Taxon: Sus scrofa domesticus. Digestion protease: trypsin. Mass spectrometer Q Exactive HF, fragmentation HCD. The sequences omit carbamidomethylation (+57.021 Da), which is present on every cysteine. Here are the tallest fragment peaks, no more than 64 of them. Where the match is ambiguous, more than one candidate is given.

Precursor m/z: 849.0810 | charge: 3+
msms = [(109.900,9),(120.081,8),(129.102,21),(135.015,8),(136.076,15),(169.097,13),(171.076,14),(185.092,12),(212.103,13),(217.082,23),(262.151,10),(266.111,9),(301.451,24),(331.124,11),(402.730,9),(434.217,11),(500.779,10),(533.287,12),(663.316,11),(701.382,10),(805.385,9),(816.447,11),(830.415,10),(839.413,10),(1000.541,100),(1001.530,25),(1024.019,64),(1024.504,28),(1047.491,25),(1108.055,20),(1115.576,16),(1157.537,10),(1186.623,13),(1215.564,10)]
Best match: TDNPAPAAGHVQEAADPSLQALESR (prob. 90%)
Precursor error: +0.3 ppm
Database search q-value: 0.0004
Protein match: Aminoacyl tRNA synthase complex-interacting multifunctional protein 2 (AIMP2, A0A8D1QVJ3)
Protein positions: 34-58
Protein's organism: Sus scrofa
Precursor neutral mass: 2544.221 Da
Order not fixed by the main ion series: T1-D2, P4-A5, P6-A14, P17-S18, L19-E23, S24-R25
Interpreted peaks:
169.097  internal-PA
185.092  internal-PS
212.103  internal-NP
217.082  b2
262.151  y2
331.124  b3
434.217  internal-PAAGH
500.779  y9^2
533.287  internal-PAAGHV
816.447  y7
1000.541  y9
1024.019  y20^2
1108.055  y22^2
1115.576  y10
1186.623  y11